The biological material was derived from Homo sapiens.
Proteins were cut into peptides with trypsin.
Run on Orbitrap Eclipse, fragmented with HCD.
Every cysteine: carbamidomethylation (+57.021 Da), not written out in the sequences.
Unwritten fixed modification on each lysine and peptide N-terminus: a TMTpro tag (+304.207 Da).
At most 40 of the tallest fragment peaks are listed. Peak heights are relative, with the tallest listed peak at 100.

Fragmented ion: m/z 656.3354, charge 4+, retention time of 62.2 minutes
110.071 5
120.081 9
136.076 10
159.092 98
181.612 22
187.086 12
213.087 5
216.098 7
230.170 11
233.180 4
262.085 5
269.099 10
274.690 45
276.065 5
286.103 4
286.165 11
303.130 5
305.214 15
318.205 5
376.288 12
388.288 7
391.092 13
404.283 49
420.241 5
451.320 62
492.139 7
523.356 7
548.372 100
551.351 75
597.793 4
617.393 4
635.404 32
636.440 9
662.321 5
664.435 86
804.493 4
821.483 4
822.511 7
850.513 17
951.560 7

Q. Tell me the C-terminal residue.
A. Lysine (K)

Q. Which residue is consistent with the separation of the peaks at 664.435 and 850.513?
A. Observed 186.078, residue mass 186.079, matched to tryptophan (W).

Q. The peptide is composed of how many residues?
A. Peptide length = 17 residues.

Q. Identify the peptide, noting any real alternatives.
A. VFIWTCDDASSNTWSPK (99%)

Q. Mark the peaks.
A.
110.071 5 ?
120.081 9 imm(F)
136.076 10 ?
159.092 98 imm(W)
181.612 22 ?
187.086 12 ?
213.087 5 ?
216.098 7 internal-NT
230.170 11 ?
233.180 4 ?
262.085 5 internal-TC
269.099 10 ?
274.690 45 y2++
276.065 5 internal-CD
286.103 4 ?
286.165 11 ?
303.130 5 internal-SNT
305.214 15 cleaved tag
318.205 5 y3++
376.288 12 a1
388.288 7 ?
391.092 13 internal-CDD
404.283 49 b1
420.241 5 ?
451.320 62 y1
492.139 7 internal-TCDD
523.356 7 a2
548.372 100 y2
551.351 75 b2
597.793 4 ?
617.393 4 y3-H2O
635.404 32 y3
636.440 9 a3
662.321 5 ?
664.435 86 b3
804.493 4 ?
821.483 4 y4
822.511 7 ?
850.513 17 b4
951.560 7 b5